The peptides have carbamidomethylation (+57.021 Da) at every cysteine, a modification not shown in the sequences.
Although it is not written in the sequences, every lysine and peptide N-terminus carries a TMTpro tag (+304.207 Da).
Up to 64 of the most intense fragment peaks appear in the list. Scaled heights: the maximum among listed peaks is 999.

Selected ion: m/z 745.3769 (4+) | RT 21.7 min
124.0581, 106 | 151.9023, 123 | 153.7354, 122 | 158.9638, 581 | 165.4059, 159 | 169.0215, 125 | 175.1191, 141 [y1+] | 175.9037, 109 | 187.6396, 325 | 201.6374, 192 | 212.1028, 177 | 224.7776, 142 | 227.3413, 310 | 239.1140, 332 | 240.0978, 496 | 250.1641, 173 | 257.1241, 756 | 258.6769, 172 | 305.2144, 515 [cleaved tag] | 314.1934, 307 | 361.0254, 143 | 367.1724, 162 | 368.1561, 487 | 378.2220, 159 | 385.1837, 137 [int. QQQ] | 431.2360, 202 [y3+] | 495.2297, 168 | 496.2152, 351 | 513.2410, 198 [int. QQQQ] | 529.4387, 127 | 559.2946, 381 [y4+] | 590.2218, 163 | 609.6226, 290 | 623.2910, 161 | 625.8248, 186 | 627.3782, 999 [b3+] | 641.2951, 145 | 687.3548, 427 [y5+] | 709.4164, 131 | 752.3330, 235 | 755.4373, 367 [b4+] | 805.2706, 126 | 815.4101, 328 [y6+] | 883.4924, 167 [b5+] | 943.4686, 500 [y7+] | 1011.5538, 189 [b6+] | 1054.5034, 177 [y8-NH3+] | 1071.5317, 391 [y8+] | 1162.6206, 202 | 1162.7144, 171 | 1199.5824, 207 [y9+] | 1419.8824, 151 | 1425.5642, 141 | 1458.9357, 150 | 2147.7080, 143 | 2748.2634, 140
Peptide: PPQQQQQQQQQQQQQQQQQQR, probability 99%
PTMs: only the fixed ones
Molecular formula: C114[13C]7H197N43[15N]2O43
Bond coverage: 12 of 20
From protein: AT-rich interaction domain 1A (Arid1a, D4A3E3)
Residues the ladder does not order: P1-Q3

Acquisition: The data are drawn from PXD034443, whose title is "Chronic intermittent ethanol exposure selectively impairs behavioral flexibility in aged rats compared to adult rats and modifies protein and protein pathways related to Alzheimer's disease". This one is from Rattus norvegicus. Experimental condition: material: hippocampus; time: aged (70 weeks old at start); tmt mix: ethanol gavage and water gavage rats; fraction: 16. Protein cleavage by trypsin. MS/MS acquired on Q Exactive HF.